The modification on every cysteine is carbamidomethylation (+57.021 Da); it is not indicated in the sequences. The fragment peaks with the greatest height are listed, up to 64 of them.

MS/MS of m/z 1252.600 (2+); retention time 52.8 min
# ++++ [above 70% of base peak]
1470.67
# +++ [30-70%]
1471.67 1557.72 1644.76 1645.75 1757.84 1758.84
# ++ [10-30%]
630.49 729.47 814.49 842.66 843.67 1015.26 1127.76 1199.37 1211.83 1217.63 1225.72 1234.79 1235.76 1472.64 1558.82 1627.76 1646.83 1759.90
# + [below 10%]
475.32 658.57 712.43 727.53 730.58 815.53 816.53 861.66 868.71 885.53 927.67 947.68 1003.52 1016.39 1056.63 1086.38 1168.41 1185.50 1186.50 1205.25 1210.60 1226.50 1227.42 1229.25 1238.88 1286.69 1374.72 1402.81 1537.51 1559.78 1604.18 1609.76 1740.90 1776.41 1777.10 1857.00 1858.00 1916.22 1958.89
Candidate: GLYAAATVISSPSTEELSHDQGDR, 99%
Mods: none
Monoisotopic mass: 2503.1827 Da
Explained intensity: 65%
Bonds covered: 12 of 23
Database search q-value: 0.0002
Taxon: Mus musculus
Order not shown by the fragments: G1-Y3, A6-T7, P12-S13, E16-L17, S18-D20, Q21-R24
Fragment ions: 475.32 = y4+, 630.49 = b7-H2O+, 729.47 = b8-H2O+, 730.58 = b8-H2O+ isotope, 814.49 = y7+, 815.53 = y7+ isotope, 842.66 = b9-H2O+, 843.67 = b9-H2O+ isotope, 947.68 = b10+, 1015.26 = y19++, 1056.63 = y9+, 1086.38 = y21++, 1168.41 = y10-NH3+, 1185.50 = y10+, 1286.69 = y11+, 1470.67 = y13+, 1471.67 = y13+ isotope, 1557.72 = y14+, 1558.82 = y14+ isotope, 1627.76 = y15-NH3+, 1644.76 = y15+, 1645.75 = y15+ isotope, 1740.90 = y16-NH3+, 1757.84 = y16+, 1758.84 = y16+ isotope, 1857.00 = y17+, 1858.00 = y17+ isotope

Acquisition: The sample derives from Mus musculus. The sample: run type: fraction series; material: brain; extract: whole proteome, in-gel tryptic digest; fraction: 3. The peptides result from digestion with trypsin. Mass spectrometer: LTQ Orbitrap. Fragmentation method: CID. Fragment tolerance: 0.5 m/z.